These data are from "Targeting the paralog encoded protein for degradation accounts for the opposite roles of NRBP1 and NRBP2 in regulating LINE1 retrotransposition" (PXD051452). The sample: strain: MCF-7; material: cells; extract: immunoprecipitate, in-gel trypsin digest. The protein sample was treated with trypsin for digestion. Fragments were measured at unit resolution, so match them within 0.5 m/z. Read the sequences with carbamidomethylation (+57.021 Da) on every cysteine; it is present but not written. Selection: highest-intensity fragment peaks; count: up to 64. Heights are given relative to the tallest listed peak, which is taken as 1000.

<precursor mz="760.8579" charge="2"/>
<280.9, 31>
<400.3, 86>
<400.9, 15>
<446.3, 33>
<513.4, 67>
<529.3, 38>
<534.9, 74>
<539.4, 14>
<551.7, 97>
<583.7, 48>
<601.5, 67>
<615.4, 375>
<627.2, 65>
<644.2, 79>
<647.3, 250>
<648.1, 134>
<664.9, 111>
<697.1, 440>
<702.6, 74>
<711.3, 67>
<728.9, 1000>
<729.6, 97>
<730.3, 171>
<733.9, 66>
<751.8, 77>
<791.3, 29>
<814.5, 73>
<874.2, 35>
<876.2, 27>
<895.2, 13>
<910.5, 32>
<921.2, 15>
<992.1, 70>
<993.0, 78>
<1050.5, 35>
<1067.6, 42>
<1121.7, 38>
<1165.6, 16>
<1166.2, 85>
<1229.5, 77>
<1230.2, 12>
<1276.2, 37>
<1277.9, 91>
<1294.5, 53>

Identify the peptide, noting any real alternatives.
VKPEEM(ox)M(ox)DERPK - very high

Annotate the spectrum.
- 400.3: y3+
- 529.3: y4+
- 627.2: y5-NH3+
- 644.2: y5+
- 647.3: y10++
- 711.3: y11++
- 730.3: b6+
- 751.8: p-H2O++
- 791.3: y6+
- 1050.5: y8-NH3+
- 1067.6: y8+
- 1121.7: b9+

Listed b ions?
b6 and b9.